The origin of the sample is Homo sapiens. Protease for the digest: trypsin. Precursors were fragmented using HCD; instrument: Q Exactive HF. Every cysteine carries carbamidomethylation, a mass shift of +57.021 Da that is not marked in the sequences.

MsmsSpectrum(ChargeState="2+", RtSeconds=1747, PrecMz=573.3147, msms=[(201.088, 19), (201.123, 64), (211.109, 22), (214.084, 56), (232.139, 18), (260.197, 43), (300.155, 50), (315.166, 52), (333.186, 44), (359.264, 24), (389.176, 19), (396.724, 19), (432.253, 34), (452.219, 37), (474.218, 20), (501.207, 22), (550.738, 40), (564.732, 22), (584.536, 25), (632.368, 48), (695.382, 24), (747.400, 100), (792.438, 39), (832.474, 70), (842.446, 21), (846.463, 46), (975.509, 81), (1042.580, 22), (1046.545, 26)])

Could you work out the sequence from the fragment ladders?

The precursor is at m/z 573.3147, its charge is 2+, and its neutral mass is 1144.615 Da.

y-ion ladder, read starting at the C-terminus, from H2O plus a proton (19.018):
y2 232.139: +213.121 = a gap, perhaps G + R, or N + V
y3 333.186: +101.047 = T
y4 432.253: +99.067 = V
y? 632.368: +200.115 = a gap, perhaps L/I + S, or T + V
y? 747.400: +115.032 = D
y? 846.463: +99.063 = V
y? 975.509: +129.046 = E
y? 1046.545: +71.036 = A
From the final y ion to the whole peptide (MH+): 99.08 = V

Result: VAEVD(200.115 Da)VT(213.121 Da), incomplete where a mass is shown.

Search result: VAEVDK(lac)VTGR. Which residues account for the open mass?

K(lac) weighs 200.116, for the gap of 200.115.
GR weighs 213.123, for the gap of 213.121.
The peptide's calculated mass is 1144.609 Da.

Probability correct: 90%
Peak labels:
| m/z | ion |
|---|---|
| 232.139 | y2 |
| 333.186 | y3 |
| 432.253 | y4 |
| 632.368 | y5 |
| 747.400 | y6 |
| 846.463 | y7 |
| 975.509 | y8 |
| 1046.545 | y9 |
| 300.155 | b3 |
| 201.088 | int. AE |
| 201.123 | int. VT |